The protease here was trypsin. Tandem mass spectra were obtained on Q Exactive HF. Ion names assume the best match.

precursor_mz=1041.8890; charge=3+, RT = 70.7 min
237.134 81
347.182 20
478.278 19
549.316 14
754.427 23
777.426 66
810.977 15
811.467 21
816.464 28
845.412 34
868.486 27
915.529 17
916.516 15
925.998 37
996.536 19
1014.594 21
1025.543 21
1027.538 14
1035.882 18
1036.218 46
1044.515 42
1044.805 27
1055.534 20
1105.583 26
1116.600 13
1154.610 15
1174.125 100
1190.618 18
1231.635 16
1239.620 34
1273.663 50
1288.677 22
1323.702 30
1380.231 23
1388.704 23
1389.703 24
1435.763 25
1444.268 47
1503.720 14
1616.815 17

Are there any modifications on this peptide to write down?
No modifications to list.

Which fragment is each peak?
b2 = 237.13, b3-18 = 347.18, b4 = 478.28, b5 = 549.32, b13(2+) = 754.43, b7 = 777.43, b14(2+) = 810.98, y7 = 816.46, b15(2+) = 868.49, y8 = 915.53, b16(2+) = 926.00, y9 = 1014.59, y19(2+) = 1027.54, precursor-18(3+) = 1035.88, precursor-17(3+) = 1036.22, b19(2+) = 1055.53, y20(2+) = 1105.58, b21(2+) = 1154.61, y21(2+) = 1174.13, y22(2+) = 1231.64, y12 = 1273.66, b24-17(2+) = 1288.68, y24(2+) = 1323.70, y25(2+) = 1380.23, y13 = 1388.70, y13+i = 1389.70, y26-17(2+) = 1435.76, y26(2+) = 1444.27, y14 = 1503.72, y15 = 1616.82

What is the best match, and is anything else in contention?
1. HVQIALDHRPNIIIDDGSDVVATLVQER (99%)

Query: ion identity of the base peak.
The peak at m/z 1174.125 is the ion y21(2+), which here means the last 21 residues (HRPNIIIDDGSDVVATLVQER), charge 2+.

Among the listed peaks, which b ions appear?
b2, b4, b5, b7, b13, b14, b15, b16, b19 and b21.

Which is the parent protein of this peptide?
Adenosylhomocysteinase (ahcY, P74008), residues 117 to 144.

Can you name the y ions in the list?
y7, y8, y9, y12, y13, y14, y15, y19, y20, y21, y22, y24, y25 and y26.